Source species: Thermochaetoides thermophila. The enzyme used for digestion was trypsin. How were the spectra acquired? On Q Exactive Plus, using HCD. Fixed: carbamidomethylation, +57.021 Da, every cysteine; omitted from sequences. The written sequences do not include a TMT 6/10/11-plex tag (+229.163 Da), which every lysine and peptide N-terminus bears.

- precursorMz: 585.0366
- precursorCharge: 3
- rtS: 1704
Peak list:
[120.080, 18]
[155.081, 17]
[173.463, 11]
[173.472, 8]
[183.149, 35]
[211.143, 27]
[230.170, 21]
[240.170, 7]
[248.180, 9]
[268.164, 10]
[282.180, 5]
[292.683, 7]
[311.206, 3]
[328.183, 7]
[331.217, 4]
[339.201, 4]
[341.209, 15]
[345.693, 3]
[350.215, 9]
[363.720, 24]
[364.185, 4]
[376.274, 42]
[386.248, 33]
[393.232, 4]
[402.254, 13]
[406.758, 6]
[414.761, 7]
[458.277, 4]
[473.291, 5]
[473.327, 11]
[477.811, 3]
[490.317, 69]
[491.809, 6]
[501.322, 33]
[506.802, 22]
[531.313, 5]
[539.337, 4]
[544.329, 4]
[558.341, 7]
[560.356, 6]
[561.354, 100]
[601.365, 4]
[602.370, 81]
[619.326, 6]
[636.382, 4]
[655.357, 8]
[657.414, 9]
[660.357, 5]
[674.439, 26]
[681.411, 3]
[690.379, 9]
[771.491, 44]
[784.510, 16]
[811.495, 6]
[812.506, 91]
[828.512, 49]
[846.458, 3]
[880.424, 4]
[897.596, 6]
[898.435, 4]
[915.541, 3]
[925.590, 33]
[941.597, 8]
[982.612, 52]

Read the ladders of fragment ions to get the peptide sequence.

Since the precursor at m/z 585.0366 has charge 3+, its neutral mass is 1752.088 Da.

y ladder as read from the C-terminus, with water plus a proton (19.018) as the base:
y1 376.274: +357.256 = K(+229.16)
y2 490.317: +114.043 = N
y3 561.354: +71.037 = A
y4 674.439: +113.085 = L/I
y5 771.491: +97.052 = P
y6 828.512: +57.021 = G
y7 941.597: +113.085 = L/I
Intact peptide (MH+) less the final y ion: 811.50 = an unread stretch

The b ions, taken from the N-terminus, build up from a proton (1.007):
b1 331.217: +330.210 = T with the terminal +229.16
b2 402.254: +71.037 = A
b3 501.322: +99.068 = V
b4 602.370: +101.048 = T
b6 812.506: +210.136 = a mass that would fit L/I + P
b7 925.590: +113.084 = L/I
b8 982.612: +57.022 = G

So far the sequence reads TAVT[210.136]LGPLANK, with masses in place of the unread parts. Read L as L or I.

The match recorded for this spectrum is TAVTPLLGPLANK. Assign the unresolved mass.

Gap 210.136 -> PL (210.137)
Peptide mass: 1752.092 Da (calculated).

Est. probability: 99%
Matched peaks:
376.274 y1
490.317 y2
561.354 y3
674.439 y4
771.491 y5
386.248 y5++
828.512 y6
414.761 y6++
941.597 y7
331.217 b1
402.254 b2
501.322 b3
602.370 b4
812.506 b6
925.590 b7
982.612 b8
473.291 y2-NH3
544.329 y3-NH3
657.414 y4-NH3
681.411 b5-H2O
473.327 a3
784.510 a6
897.596 a7
155.081 internal GP
183.149 internal PL-CO
211.143 internal PL
268.164 internal LGP
282.180 internal PLA
339.201 internal GPLA
230.170 tag ion